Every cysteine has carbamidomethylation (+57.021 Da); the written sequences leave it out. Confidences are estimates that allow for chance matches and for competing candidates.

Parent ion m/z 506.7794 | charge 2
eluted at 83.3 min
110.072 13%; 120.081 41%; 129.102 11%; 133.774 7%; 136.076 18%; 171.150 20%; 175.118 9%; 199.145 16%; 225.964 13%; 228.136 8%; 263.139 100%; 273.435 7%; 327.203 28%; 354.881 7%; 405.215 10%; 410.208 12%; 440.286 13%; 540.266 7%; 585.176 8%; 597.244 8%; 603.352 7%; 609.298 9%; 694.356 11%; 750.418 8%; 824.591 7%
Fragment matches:
m/z 120.08: F immonium
m/z 136.08: Y immonium
m/z 171.15: a_2
m/z 199.15: b_2
m/z 228.14: int(VQ)
m/z 263.14: y_2
m/z 327.20: b_3
m/z 405.22: int(QIY)
m/z 410.21: y_3
m/z 440.29: b_4
m/z 603.35: b_5
m/z 750.42: b_6
Likeliest peptide: VVQIYFPF (near certain)
Mods: none; Monoisotopic mass: 1011.5430 Da; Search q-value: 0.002; Observed mass: 1011.544 Da; Cleavage: one end was not made by the enzyme; Order not shown by the fragments: P7-F8

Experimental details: Taxonomy: Scophthalmus maximus. Conditions of this sample: material: liver lipid droplets; time: 48 hours post-injection; treatment: PBS injection (control). The proteins were cleaved with trypsin. Instrument: Q Exactive HF, HCD.